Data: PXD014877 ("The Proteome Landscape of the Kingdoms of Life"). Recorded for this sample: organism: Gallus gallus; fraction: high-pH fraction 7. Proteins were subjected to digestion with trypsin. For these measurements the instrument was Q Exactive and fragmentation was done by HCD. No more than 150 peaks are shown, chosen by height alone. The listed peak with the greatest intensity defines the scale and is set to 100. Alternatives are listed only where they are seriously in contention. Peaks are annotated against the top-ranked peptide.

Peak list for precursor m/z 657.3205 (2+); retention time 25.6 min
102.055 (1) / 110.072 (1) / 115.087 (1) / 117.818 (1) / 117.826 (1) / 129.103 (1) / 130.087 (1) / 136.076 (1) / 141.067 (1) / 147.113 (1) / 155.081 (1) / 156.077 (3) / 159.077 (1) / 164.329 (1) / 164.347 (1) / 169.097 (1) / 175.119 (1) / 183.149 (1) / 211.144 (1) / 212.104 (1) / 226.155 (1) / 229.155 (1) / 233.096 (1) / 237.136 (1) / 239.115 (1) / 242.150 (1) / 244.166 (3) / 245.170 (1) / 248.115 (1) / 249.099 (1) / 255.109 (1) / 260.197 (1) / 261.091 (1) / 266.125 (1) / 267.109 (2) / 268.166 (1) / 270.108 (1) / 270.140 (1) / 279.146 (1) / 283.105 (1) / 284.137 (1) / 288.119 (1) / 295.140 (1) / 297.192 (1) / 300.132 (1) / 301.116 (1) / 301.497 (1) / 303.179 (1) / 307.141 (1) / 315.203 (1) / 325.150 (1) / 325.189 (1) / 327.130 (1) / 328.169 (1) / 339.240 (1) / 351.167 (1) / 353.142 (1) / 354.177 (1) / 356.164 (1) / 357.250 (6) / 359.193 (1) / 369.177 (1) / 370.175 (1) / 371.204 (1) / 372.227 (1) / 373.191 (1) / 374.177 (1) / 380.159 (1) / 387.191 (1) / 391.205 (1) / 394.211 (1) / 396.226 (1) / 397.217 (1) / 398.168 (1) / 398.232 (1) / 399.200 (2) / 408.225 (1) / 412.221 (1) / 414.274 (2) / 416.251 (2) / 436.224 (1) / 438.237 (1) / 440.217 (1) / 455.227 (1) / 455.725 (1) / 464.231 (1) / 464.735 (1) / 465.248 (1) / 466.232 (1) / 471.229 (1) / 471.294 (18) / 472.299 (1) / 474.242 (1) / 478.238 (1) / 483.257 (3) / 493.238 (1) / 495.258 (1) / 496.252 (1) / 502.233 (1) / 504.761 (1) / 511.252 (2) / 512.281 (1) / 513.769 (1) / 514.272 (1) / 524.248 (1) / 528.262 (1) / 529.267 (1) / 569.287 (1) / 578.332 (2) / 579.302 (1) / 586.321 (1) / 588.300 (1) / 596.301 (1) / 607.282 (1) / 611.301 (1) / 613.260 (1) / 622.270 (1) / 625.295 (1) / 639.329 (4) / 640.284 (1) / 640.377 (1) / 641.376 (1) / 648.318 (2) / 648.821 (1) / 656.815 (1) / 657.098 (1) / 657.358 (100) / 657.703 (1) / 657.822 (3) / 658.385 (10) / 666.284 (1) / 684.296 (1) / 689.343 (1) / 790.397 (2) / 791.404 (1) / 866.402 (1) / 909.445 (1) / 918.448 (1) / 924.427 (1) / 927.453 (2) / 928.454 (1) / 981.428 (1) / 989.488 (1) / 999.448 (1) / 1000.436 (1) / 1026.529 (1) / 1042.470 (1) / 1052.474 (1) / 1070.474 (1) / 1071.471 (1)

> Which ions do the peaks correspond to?
483.257 is y5-H2O, 244.166 is y2, 927.453 is y9, 790.397 is y8, 648.318 is parent-H2O²⁺, 110.072 is imm. H, 464.231 is y9²⁺, 129.103 is y1-H2O, 147.113 is y1, 288.119 is b3, 297.192 is y3-H2O, 270.108 is b3-H2O, 315.203 is y3, 648.821 is parent-H2O²⁺ 13C, 1070.474 is b11, 369.177 is b4-H2O, 999.448 is b10, 928.454 is y9 13C, 689.343 is y7, 455.227 is y9-H2O²⁺, 524.248 is b5, 141.067 is b2-H2O, 791.404 is y8 13C, 412.221 is y4-H2O, 226.155 is y2-H2O, 504.761 is y10-H2O²⁺, 159.077 is b2, 464.735 is y9²⁺ 13C, 1071.471 is b11 13C, 496.252 is a5, 130.087 is y1-NH3, 909.445 is y9-H2O, 625.295 is b6, 1052.474 is b11-H2O, 102.055 is imm. E, 569.287 is y11-H2O²⁺, 513.769 is y10²⁺, 387.191 is b4, 1026.529 is y10, 245.170 is y2 13C, 455.725 is y9-H2O²⁺ 13C, 588.300 is y6, 981.428 is b10-H2O, 866.402 is b9-H2O, 514.272 is y10²⁺ 13C, 607.282 is b6-H2O, 359.193 is a4

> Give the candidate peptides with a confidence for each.
- GTEVHTTSADAPK: 99%